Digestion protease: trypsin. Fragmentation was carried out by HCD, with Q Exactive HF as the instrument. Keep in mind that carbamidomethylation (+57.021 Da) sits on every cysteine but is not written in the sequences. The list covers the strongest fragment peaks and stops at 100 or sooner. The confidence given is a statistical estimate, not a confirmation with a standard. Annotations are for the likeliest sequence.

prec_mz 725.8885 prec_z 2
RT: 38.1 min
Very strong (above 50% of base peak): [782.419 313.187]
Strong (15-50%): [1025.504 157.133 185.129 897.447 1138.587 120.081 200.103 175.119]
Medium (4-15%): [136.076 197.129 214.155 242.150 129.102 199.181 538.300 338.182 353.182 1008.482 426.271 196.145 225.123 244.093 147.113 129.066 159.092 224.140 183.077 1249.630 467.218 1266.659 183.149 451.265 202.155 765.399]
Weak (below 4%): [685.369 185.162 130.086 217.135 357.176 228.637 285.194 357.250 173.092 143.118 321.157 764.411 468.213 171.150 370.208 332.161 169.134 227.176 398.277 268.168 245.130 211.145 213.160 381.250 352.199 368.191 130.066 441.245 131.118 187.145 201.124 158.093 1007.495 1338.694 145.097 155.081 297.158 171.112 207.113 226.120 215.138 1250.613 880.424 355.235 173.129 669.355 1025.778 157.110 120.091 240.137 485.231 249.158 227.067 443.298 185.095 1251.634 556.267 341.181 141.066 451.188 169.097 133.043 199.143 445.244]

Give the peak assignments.
| m/z | ion |
|---|---|
| 175.119 | y1 +R |
| 338.182 | y2 +Y |
| 451.265 | y3 +L |
| 538.300 | y4 +S |
| 685.369 | y5 +F |
| 782.419 | y6 +P |
| 897.447 | y7 +D |
| 1025.504 | y8 +Q |
| 1138.587 | y9 +L |
| 1266.659 | y10 +Q |
| 185.129 | b2 +LA |
| 313.187 | b3 +Q |
| 426.271 | b4 +L |
| 669.355 | b6 +QD |
| 157.110 | y1-H2O |
| 158.093 | y1-NH3 |
| 321.157 | y2-NH3 |
| 764.411 | y6-H2O |
| 765.399 | y6-NH3 |
| 880.424 | y7-NH3 |
| 1007.495 | y8-H2O |
| 1008.482 | y8-NH3 |
| 1249.630 | y10-NH3 |
| 157.133 | a2 |
| 285.194 | a3 |
| 398.277 | a4 |
| 173.129 | int. SL-CO |
| 200.103 | int. AQ |
| 201.124 | int. SL |
| 214.155 | int. QL-CO |
| 217.135 | int. PF-CO |
| 242.150 | int. QL |
| 244.093 | int. QD |
| 245.130 | int. PF |
| 332.161 | int. PFS |
| 357.176 | int. LQD |
| 370.208 | int. QLQ |
| 441.245 | int. AQLQ |
| 445.244 | int. PFSL |
| 120.081 | imm F |
| 136.076 | imm Y |

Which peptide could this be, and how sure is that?
LAQLQDPFSLYR
Confidence: 99%

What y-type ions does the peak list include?
y1, y2, y3, y4, y5, y6, y7, y8, y9 and y10.

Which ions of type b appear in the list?
b2, b3, b4 and b6.